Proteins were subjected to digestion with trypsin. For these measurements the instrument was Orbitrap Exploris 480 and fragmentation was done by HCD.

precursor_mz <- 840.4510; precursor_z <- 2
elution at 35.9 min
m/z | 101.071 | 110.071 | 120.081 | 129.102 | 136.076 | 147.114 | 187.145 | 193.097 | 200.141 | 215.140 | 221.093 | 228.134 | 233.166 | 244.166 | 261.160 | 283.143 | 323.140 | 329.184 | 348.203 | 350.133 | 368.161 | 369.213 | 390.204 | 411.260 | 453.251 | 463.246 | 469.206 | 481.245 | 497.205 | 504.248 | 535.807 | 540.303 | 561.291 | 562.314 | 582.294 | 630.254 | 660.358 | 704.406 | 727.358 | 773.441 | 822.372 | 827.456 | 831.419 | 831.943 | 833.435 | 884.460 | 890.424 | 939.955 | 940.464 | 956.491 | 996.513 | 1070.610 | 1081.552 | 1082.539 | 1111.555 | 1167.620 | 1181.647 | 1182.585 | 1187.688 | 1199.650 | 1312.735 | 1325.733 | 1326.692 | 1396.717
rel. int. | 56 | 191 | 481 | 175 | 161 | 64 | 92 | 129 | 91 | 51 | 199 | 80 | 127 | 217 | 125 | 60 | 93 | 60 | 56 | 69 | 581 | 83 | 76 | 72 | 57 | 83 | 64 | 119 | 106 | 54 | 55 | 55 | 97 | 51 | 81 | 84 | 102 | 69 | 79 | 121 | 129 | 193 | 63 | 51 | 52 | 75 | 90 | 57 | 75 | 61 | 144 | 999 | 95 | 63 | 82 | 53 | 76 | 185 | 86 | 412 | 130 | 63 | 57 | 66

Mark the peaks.
120.081	F immonium
129.102	y1-H2O
136.076	Y immonium
147.114	y1
193.097	a2
221.093	b2
233.166	int. FI-CO
244.166	y2
261.160	int. FI
368.161	b3
390.204	int. FIE
411.260	int. PTVI
453.251	a4
481.245	b4
535.807	y10++
561.291	y5
660.358	y6
773.441	y7
831.943	precursor-NH3++
1070.610	y10
1181.647	y11-H2O
1199.650	y11
1312.735	y12

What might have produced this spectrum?
GYFIEPTVIVTTDPK, very high